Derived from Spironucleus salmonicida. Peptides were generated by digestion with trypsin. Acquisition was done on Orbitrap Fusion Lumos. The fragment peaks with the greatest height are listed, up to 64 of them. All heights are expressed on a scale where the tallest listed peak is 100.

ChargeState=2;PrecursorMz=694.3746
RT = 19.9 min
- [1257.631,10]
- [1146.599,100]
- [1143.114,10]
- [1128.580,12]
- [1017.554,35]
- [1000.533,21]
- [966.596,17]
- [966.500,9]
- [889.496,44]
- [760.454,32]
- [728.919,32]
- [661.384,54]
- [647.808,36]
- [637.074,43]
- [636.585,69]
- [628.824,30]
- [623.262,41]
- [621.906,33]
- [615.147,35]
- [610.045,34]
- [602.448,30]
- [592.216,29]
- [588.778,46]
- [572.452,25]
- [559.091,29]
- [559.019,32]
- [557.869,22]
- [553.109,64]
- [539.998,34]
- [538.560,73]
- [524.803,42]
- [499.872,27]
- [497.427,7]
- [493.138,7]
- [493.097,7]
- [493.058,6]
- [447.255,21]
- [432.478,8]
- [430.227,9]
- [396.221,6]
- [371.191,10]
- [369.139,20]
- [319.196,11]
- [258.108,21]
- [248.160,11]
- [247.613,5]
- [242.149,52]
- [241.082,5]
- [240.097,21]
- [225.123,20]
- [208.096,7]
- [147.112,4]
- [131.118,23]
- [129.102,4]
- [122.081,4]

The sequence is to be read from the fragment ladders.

Since the precursor at m/z 694.3746 has charge 2+, its neutral mass is 1386.735 Da.

y ladder (C-terminus first), start = water + proton (19.018):
y1 147.112: +128.094 = K
y2 248.160: +101.048 = T
y3 319.196: +71.036 = A
y4 447.255: +128.059 = Q
y6 661.384: +214.129 = maybe L/I + T; order not shown
y7 760.454: +99.070 = V
y8 889.496: +129.042 = E
y9 1017.554: +128.058 = Q
y10 1146.599: +129.045 = E
Last y -> MH+ (whole peptide): 241.14 = maybe L/I + Q; order not shown

b ions in order from the N-terminus, measured from a proton (1.007):
b2 242.149: +241.142 = maybe L/I + Q; order not shown
b3 371.191: +129.042 = E

Together the steps give [241.142 Da]EQEV[214.129 Da]QATK, with each open stretch written as its mass.

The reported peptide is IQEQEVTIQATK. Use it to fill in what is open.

IQ accounts for the 241.142 gap (calc. 241.143).
TI accounts for the 214.129 gap (calc. 214.132).
Calculated mass 1386.735 Da; observed 1386.735 Da.

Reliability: very strong
Fragment matches: y(1)-18 129.10; y(1) 147.11; b(2)-17 225.12; b(2) 242.15; y(2) 248.16; y(3) 319.20; b(3) 371.19; y(4)-17 430.23; y(4) 447.26; y(11)-18^2 628.82; y(6) 661.38; y(7) 760.45; y(8) 889.50; y(9)-17 1000.53; y(9) 1017.55; y(10)-18 1128.58; y(10) 1146.60; y(11)-17 1257.63